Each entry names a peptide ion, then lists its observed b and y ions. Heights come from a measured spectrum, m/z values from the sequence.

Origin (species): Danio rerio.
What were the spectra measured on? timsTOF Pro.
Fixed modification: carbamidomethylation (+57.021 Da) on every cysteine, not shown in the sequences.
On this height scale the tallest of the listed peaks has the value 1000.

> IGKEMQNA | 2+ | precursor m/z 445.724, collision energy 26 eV
m=299.21 i=444 <b3+>
m=332.16 i=611 <y3+>
m=428.25 i=1000 <b4+>
m=463.20 i=533 <y4+>
m=559.29 i=456 <b5+>
m=592.24 i=100 <y5+>
m=687.35 i=278 <b6+>
m=720.33 i=567 <y6+>
m=777.36 i=522 <y7+>
m=801.39 i=444 <b7+>

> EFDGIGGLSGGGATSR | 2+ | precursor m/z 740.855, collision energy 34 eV
m=363.20 i=638 <y3+>
m=392.15 i=586 <b3+>
m=449.17 i=396 <b4+>
m=491.26 i=741 <y5+>
m=548.28 i=828 <y6+>
m=562.25 i=724 <b5+>
m=605.30 i=586 <y7+>
m=619.27 i=396 <b6+>
m=676.29 i=448 <b7+>
m=692.33 i=517 <y8+>
m=789.38 i=379 <b8+>
m=805.42 i=448 <y9+>
m=862.44 i=517 <y10+>
m=876.41 i=604 <b9+>
m=919.46 i=1000 <y11+>
m=933.43 i=172 <b10+>
m=1032.54 i=466 <y12+>
m=1089.56 i=310 <y13+>
m=1204.59 i=172 <y14+>

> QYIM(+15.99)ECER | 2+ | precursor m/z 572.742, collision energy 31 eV
m=292.13 i=330 <b2+>
m=304.16 i=104 <y2+>
m=405.21 i=217 <b3+>
m=464.19 i=736 <y3+>
m=593.23 i=1000 <y4+>
m=740.27 i=538 <y5+>
m=853.35 i=358 <y6+>
m=1016.42 i=500 <y7+>

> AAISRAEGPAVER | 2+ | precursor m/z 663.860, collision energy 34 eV
m=256.17 i=363 <b3+>
m=304.16 i=403 <y2+>
m=343.20 i=194 <b4+>
m=403.23 i=314 <y3+>
m=499.30 i=645 <b5+>
m=570.34 i=734 <b6+>
m=571.32 i=97 <y5+>
m=628.34 i=807 <y6+>
m=699.38 i=1000 <b7+>
m=756.40 i=508 <b8+>
m=757.38 i=323 <y7+>
m=828.42 i=613 <y8+>
m=853.45 i=153 <b9+>
m=924.49 i=387 <b10+>
m=984.52 i=347 <y9+>
m=1023.56 i=73 <b11+>
m=1152.60 i=210 <b12+>

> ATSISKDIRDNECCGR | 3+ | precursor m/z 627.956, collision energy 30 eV
m=260.12 i=71 <b3+>
m=373.21 i=197 <b4+>
m=392.17 i=94 <y3+>
m=460.24 i=386 <b5+>
m=533.71 i=362 <y8++>
m=544.29 i=402 <b10++>
m=552.20 i=71 <y4+>
m=590.25 i=1000 <y9++>
m=601.31 i=827 <b11++>
m=647.77 i=276 <y10++>
m=665.83 i=425 <b12++>
m=681.24 i=173 <y5+>
m=703.36 i=551 <b7+>
m=711.81 i=213 <y11++>
m=755.33 i=937 <y12++>
m=795.29 i=157 <y6+>
m=811.87 i=339 <y13++>
m=854.37 i=536 <b15++>
m=855.39 i=433 <y14++>
m=905.91 i=315 <y15++>
m=910.31 i=79 <y7+>
m=1066.42 i=102 <y8+>

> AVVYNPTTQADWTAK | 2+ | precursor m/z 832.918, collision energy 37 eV
m=270.18 i=586 <b3+>
m=319.20 i=147 <y3+>
m=433.24 i=427 <b4+>
m=505.28 i=1000 <y4+>
m=547.29 i=440 <b5+>
m=620.30 i=800 <y5+>
m=644.34 i=133 <b6+>
m=691.34 i=320 <y6+>
m=745.39 i=440 <b7+>
m=819.40 i=480 <y7+>
m=920.45 i=560 <y8+>
m=1021.49 i=253 <y9+>
m=1118.55 i=347 <y10+>
m=1232.59 i=240 <y11+>
m=1395.65 i=133 <y12+>

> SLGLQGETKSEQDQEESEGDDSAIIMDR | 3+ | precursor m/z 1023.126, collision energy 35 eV
m=258.14 i=688 <b3+>
m=290.15 i=766 <y2+>
m=371.23 i=662 <b4+>
m=421.19 i=883 <y3+>
m=499.29 i=584 <b5+>
m=534.27 i=442 <y4+>
m=629.82 i=714 <b12++>
m=647.35 i=442 <y5+>
m=685.35 i=312 <b7+>
m=718.39 i=428 <y6+>
m=751.36 i=428 <b14++>
m=786.40 i=740 <b8+>
m=805.42 i=390 <y7+>
m=815.88 i=714 <b15++>
m=847.86 i=493 <y15++>
m=880.40 i=1000 <b16++>
m=914.49 i=130 <b9+>
m=920.45 i=766 <y8+>
m=923.92 i=545 <b17++>
m=969.41 i=325 <y17++>
m=988.44 i=610 <b18++>
m=1001.53 i=117 <b10+>
m=1016.95 i=364 <b19++>
m=1035.48 i=130 <y9+>
m=1074.46 i=286 <b20++>
m=1077.44 i=117 <y19++>
m=1092.50 i=805 <y10+>
m=1130.57 i=260 <b11+>
m=1131.98 i=610 <b21++>
m=1175.49 i=753 <b22++>
m=1221.54 i=156 <y11+>
m=1258.63 i=117 <b12+>
m=1267.55 i=117 <b24++>
m=1285.05 i=649 <y23++>
m=1308.57 i=624 <y12+>
m=1349.08 i=416 <y24++>
m=1434.13 i=896 <y26++>
m=1447.13 i=143 <b27++>
m=1501.71 i=130 <b14+>

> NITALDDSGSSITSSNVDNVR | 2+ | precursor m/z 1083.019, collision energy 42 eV
m=228.13 i=689 <b2+>
m=274.19 i=500 <y2+>
m=329.18 i=879 <b3+>
m=388.23 i=776 <y3+>
m=400.22 i=1000 <b4+>
m=503.26 i=396 <y4+>
m=513.30 i=793 <b5+>
m=602.33 i=931 <y5+>
m=628.33 i=759 <b6+>
m=716.37 i=328 <y6+>
m=743.36 i=828 <b7+>
m=803.40 i=845 <y7+>
m=830.39 i=345 <b8+>
m=887.41 i=190 <b9+>
m=890.43 i=638 <y8+>
m=991.48 i=414 <y9+>
m=1061.47 i=466 <b11+>
m=1191.60 i=224 <y11+>
m=1275.61 i=431 <b13+>
m=1335.65 i=466 <y13+>

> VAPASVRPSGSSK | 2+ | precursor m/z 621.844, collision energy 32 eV
m=234.14 i=571 <y2+>
m=268.17 i=260 <b3+>
m=321.18 i=416 <y3+>
m=339.20 i=442 <b4+>
m=378.20 i=377 <y4+>
m=426.23 i=428 <b5+>
m=465.23 i=169 <y5+>
m=562.28 i=624 <y6+>
m=681.40 i=428 <b7+>
m=718.38 i=286 <y7+>
m=778.46 i=117 <b8+>
m=817.45 i=506 <y8+>
m=904.48 i=428 <y9+>
m=922.51 i=143 <b10+>
m=975.52 i=1000 <y10+>
m=1009.54 i=117 <b11+>
m=1072.57 i=377 <y11+>
m=1096.57 i=117 <b12+>
m=1143.61 i=117 <y12+>

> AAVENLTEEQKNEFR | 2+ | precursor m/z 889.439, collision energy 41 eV
m=242.15 i=159 <b3+>
m=322.19 i=1000 <y2+>
m=371.19 i=464 <b4+>
m=451.23 i=406 <y3+>
m=485.24 i=551 <b5+>
m=565.27 i=464 <y4+>
m=598.32 i=362 <b6+>
m=693.37 i=290 <y5+>
m=699.37 i=362 <b7+>
m=821.43 i=145 <y6+>
m=828.41 i=348 <b8+>
m=950.47 i=333 <y7+>
m=1079.51 i=377 <y8+>
m=1180.56 i=145 <y9+>
m=1293.64 i=304 <y10+>
m=1407.69 i=304 <y11+>

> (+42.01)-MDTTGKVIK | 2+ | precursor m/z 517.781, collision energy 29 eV
m=260.20 i=447 <y2+>
m=289.09 i=155 <b2+>
m=359.27 i=1000 <y3+>
m=390.13 i=437 <b3+>
m=487.36 i=311 <y4+>
m=491.18 i=408 <b4+>
m=544.38 i=922 <y5+>
m=645.43 i=922 <y6+>
m=676.30 i=388 <b6+>
m=746.48 i=369 <y7+>
m=775.37 i=388 <b7+>
m=861.50 i=524 <y8+>
m=888.45 i=291 <b8+>

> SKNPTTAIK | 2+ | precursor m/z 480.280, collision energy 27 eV
m=216.13 i=140 <b2+>
m=260.20 i=99 <y2+>
m=330.18 i=348 <b3+>
m=331.23 i=295 <y3+>
m=427.23 i=146 <b4+>
m=432.28 i=205 <y4+>
m=533.33 i=236 <y5+>
m=629.33 i=149 <b6+>
m=630.38 i=1000 <y6+>
m=700.36 i=59 <b7+>
m=744.43 i=978 <y7+>
m=813.45 i=75 <b8+>

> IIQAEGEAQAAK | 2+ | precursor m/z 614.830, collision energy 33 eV
m=218.15 i=790 <y2+>
m=227.18 i=250 <b2+>
m=289.19 i=842 <y3+>
m=355.23 i=526 <b3+>
m=417.25 i=158 <y4+>
m=426.27 i=184 <b4+>
m=488.28 i=1000 <y5+>
m=617.33 i=171 <y6+>
m=674.35 i=881 <y7+>
m=741.38 i=474 <b7+>
m=803.39 i=250 <y8+>
m=812.41 i=434 <b8+>
m=874.43 i=974 <y9+>
m=940.47 i=132 <b9+>
m=1002.49 i=118 <y10+>
m=1115.57 i=342 <y11+>

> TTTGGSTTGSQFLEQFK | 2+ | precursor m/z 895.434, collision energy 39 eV
m=294.18 i=558 <y2+>
m=304.15 i=443 <b3+>
m=418.19 i=869 <b5+>
m=422.24 i=394 <y3+>
m=505.23 i=426 <b6+>
m=551.28 i=983 <y4+>
m=606.27 i=771 <b7+>
m=664.37 i=836 <y5+>
m=707.32 i=361 <b8+>
m=811.43 i=410 <y6+>
m=939.49 i=197 <y7+>
m=1026.53 i=705 <y8+>
m=1083.55 i=426 <y9+>
m=1184.59 i=1000 <y10+>
m=1285.64 i=148 <y11+>
m=1486.72 i=148 <y14+>